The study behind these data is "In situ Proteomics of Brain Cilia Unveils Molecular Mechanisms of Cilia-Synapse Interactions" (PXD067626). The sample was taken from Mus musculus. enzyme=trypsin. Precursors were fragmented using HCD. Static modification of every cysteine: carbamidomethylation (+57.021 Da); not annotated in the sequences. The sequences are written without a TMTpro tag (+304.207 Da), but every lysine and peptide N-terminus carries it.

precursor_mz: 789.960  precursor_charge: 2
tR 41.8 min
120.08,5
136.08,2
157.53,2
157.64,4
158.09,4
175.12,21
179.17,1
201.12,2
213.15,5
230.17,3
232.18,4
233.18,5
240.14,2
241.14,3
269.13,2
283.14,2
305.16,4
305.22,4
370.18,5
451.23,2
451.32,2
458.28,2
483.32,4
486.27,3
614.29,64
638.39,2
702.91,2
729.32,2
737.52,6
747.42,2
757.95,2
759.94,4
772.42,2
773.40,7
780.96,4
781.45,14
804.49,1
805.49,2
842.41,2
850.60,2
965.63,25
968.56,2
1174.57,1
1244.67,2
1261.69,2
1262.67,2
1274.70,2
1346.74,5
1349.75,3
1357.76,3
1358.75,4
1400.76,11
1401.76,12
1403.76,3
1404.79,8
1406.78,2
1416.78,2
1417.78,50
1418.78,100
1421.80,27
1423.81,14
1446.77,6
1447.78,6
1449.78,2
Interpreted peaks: 175.12 y1 +R, 451.23 y3 +FE, 614.29 y4 +Y, 729.32 y5 +D, 842.41 y6 +I, 737.52 b1 +K, 850.60 b2 +I, 965.63 b3 +D, 638.39 b5(2+) +YF, 1404.79 b6 +E, 702.91 b6(2+), 158.09 y1-NH3, 780.96 precursor-H2O(2+), 781.45 precursor-NH3(2+), 120.08 imm F, 136.08 imm Y, 305.22 cleaved tag
ID: KIDYFER, 0.99
Mods: only the fixed ones | Calculated mass: 1577.9063 Da | Intensity explained: 33% | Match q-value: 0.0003 | From protein: Eukaryotic translation initiation factor 3 subunit A (Eif3a, P23116) | Neutral mass: 1577.905 Da